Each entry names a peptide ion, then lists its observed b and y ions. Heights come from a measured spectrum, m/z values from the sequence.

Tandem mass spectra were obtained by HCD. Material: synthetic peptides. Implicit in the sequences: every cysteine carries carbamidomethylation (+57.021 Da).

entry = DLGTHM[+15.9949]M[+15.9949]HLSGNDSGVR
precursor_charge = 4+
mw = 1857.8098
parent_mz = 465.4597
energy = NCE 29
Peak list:
- 166.11;3 y3^2
- 175.12;21 y1
- 229.12;12 b2
- 274.19;15 y2
- 286.14;2 b3
- 331.21;100 y3
- 418.24;34 y4
- 478.19;7 b8^2
- 491.55;3 y13^3
- 533.27;8 y5
- 534.73;5 b9^2
- 544.24;15 y15^3
- 578.25;7 b10^2
- 606.76;10 b11^2
- 663.78;26 b12^2
- 704.33;3 y7
- 721.30;29 b13^2
- 791.36;9 y8
- 904.45;2 y9
- 955.38;3 b8

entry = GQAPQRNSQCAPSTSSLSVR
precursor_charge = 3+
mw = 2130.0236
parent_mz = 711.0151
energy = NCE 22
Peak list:
- 175.12;1 y1
- 186.09;14 b2
- 257.12;15 b3
- 361.22;2 y3
- 420.21;1 b8^2
- 467.25;50 y9^2
- 474.30;2 y4
- 482.24;1 b5
- 484.24;7 b9^2
- 502.77;6 y10^2
- 561.34;4 y5
- 564.25;20 b10^2
- 599.77;52 b11^2
- 638.34;2 b6
- 646.82;1 y12^2
- 690.33;3 y13^2
- 691.82;3 b13^2
- 742.34;2 b14^2
- 749.42;9 y7
- 752.38;2 b7
- 785.85;1 b15^2
- 825.40;2 y15^2
- 829.37;1 b16^2
- 836.45;8 y8
- 839.41;2 b8
- 889.43;1 y16^2
- 933.50;100 y9
- 937.96;44 y17^2
- 967.47;6 b9
- 973.48;17 y18^2
- 1004.54;10 y10
- 1127.50;4 b10
- 1164.57;8 y11
- 1198.54;22 b11

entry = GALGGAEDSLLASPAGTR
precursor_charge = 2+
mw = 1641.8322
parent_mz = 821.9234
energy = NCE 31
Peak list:
- 129.07;2 b2
- 175.12;8 y1
- 242.15;7 b3
- 276.17;2 y2
- 299.17;10 b4
- 333.19;8 y3
- 356.19;10 b5
- 404.23;4 y4
- 427.23;12 b6
- 501.28;71 y5
- 556.27;7 b7
- 588.31;76 y6
- 659.35;100 y7
- 671.30;8 b8
- 772.43;79 y8
- 871.42;7 b10
- 885.52;29 y9
- 972.55;40 y10
- 984.50;6 b11
- 1055.54;4 b12
- 1087.57;50 y11
- 1142.57;2 b13
- 1216.62;49 y12
- 1287.65;19 y13
- 1344.68;18 y14
- 1401.70;24 y15

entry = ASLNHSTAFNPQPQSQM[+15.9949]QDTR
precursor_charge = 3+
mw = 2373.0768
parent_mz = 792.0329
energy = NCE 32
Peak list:
- 159.08;1 b2
- 175.12;4 y1
- 276.17;35 y2
- 391.19;3 y3
- 391.69;1 b8^2
- 465.23;2 b9^2
- 519.25;3 y4
- 522.25;10 b10^2
- 523.26;10 b5
- 553.75;38 y9^2
- 570.78;6 b11^2
- 610.29;9 b6
- 617.78;1 y10^2
- 634.80;1 b12^2
- 666.29;10 y5
- 666.30;10 y11^2
- 711.34;9 b7
- 723.33;1 y12^2
- 747.36;2 b14^2
- 782.38;20 b8
- 794.35;3 y6
- 881.38;17 y7
- 928.42;2 b17^2
- 929.45;25 b9
- 1009.44;6 y8
- 1043.49;100 b10
- 1106.49;90 y9
- 1108.51;13 y19^2
- 1140.54;2 b11
- 1234.55;1 y10
- 1268.60;10 b12
- 1331.60;3 y11

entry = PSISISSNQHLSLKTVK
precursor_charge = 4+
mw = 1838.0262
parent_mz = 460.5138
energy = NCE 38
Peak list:
- 147.11;100 y1
- 185.09;87 b2
- 246.18;29 y2
- 298.18;32 b3
- 347.23;55 y3
- 385.21;63 b4
- 463.30;8 y8^2
- 475.32;15 y4
- 627.86;7 y11^2
- 671.38;17 y12^2
- 675.44;34 y6
- 788.52;22 y7
- 925.58;16 y8

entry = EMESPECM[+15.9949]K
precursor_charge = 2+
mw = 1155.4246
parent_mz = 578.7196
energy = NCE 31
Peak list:
- 147.11;4 y1
- 261.09;19 b2
- 294.15;9 y2
- 340.64;46 y5^2
- 384.16;10 y6^2
- 390.13;3 b3
- 448.68;1 y7^2
- 454.18;24 y3
- 477.16;1 b4
- 583.22;11 y4
- 680.27;100 y5
- 767.31;46 y6
- 896.35;25 y7
- 1027.39;1 y8